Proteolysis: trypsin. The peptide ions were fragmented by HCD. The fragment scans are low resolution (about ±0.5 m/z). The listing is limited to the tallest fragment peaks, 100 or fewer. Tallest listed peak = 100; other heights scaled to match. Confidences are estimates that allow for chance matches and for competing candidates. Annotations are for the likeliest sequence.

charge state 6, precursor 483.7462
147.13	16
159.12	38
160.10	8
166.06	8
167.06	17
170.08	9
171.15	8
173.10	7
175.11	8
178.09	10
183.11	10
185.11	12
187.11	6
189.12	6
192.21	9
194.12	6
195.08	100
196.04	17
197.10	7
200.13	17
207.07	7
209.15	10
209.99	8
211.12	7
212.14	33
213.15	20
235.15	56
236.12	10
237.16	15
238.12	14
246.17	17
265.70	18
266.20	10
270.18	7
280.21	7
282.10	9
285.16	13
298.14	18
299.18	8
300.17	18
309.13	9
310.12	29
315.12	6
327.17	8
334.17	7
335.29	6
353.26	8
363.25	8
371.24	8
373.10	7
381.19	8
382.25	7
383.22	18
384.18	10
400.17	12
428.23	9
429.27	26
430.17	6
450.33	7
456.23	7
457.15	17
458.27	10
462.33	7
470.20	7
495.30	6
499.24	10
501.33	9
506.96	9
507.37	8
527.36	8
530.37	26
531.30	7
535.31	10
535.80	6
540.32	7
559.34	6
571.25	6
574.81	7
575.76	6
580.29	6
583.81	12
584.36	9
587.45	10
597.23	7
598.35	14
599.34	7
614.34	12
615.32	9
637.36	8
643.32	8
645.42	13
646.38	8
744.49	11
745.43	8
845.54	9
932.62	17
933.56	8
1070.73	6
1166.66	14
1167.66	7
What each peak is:
y1: 147.13
y2: 246.17
y3: 383.22
y3^2: 192.21
y4: 530.37
y4^2: 265.70
y5: 645.42
y6: 744.49
y7: 845.54
y8: 932.62
y9^2: 535.31
y10: 1166.66
y10^2: 583.81
b2-NH3: 300.17
immonium W: 159.12
y4 isotope: 531.30
y8 isotope: 933.56
y10 isotope: 1167.66
Plausible peptides:
1) (cam)-QMDFWKPDSVAQIKPHSTVDFHVK (60%)
2) QM(cam)DFWKPDSVAQIKPHSTVDFHVK (5%)
Precursor neutral mass: 2896.434 Da